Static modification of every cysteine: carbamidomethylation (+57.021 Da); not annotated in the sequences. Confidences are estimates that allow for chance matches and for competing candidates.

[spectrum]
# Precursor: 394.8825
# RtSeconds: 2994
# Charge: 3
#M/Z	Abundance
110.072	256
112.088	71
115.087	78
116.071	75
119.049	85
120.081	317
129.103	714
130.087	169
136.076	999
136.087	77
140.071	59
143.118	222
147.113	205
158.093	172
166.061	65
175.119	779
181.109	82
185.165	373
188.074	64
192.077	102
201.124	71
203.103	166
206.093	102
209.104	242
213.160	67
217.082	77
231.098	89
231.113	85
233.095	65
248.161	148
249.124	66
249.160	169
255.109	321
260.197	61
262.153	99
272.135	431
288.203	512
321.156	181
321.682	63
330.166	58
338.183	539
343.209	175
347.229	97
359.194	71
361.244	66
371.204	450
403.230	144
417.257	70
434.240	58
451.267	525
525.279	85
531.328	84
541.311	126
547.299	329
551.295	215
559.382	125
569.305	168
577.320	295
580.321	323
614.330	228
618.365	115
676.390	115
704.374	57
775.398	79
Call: DRVPTYLYR [0.99]
Mods: none; Precursor error: +5.4 ppm; Backbone bonds with an ion: 6 of 8; Organism: Mus musculus; Observed mass: 1181.626 Da; Order not fixed by the main ion series: D1-R2, P4-T5
Marked peaks: imm(R-NH3) = 112.09; imm(Y) = 136.08; y1-NH3 = 158.09; y1 = 175.12; b2-NH3 = 255.11; b2 = 272.14; y2-NH3 = 321.16; y2 = 338.18; a3 = 343.21; b3 = 371.20; y3-NH3 = 434.24; y3 = 451.27; a5 = 541.31; b5-H2O = 551.30; b5 = 569.31; y4 = 614.33

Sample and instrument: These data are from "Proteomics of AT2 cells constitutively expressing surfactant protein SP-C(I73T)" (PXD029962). Sample source (organism): Mus musculus. The sample: strain: C57BL/6J; material: isolated lung alveolar type 2 cells; genotype: Sftpc I73T knock-in (I73T/CreERT). The proteins were cleaved with trypsin. The spectra come from Q Exactive HF, and fragmentation was by HCD.